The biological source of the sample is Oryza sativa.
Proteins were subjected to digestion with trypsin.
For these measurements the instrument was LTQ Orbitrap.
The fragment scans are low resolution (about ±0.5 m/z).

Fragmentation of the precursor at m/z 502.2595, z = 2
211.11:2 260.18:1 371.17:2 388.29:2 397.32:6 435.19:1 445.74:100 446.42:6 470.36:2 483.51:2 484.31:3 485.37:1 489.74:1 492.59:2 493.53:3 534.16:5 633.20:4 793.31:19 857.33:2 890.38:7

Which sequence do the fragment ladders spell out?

With a charge of 2+, the precursor at m/z 502.2595 amounts to 1002.504 Da as a neutral molecule.

y ions read from the C-terminal end; the starting point is water plus a proton (19.018):
y2 260.18: +241.16 = perhaps K/Q + L/I (order unknown)
y4 534.16: +273.98 = perhaps C(+57.02) + N, or H + H (order unknown)
y5 633.20: +99.04 = V
y6 793.31: +160.11 = C(+57.02)
y7 890.38: +97.07 = P
Final y -> MH+: 113.13 = L/I

b series, read from the N-terminus, beginning at a proton (1.007):
b2 211.11: +210.10 = perhaps L/I + P (order unknown)
b3 371.17: +160.06 = C(+57.02)
b ion 857.33: +486.16 = a gap that this step does not resolve
Taking water and the last b ion from MH+ leaves 128.17 = K/Q

Between the cleavages of b 857.33 and y 260.18, by the precursor mass: 112.99 = L/I

From these steps alone: LPC(cam)V(273.98 Da)L(K/Q). L = Leu or Ile.

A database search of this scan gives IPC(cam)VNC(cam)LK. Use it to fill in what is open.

NC(cam) accounts for the 273.98 gap (calc. 274.074).
The whole peptide comes to 1002.499 Da, against 1002.504 measured.

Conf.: 0.99
Peak annotations: 260.18 y2, 534.16 y4, 633.20 y5, 793.31 y6, 397.32 y6 2+, 890.38 y7, 445.74 y7 2+, 211.11 b2, 371.17 b3, 857.33 b7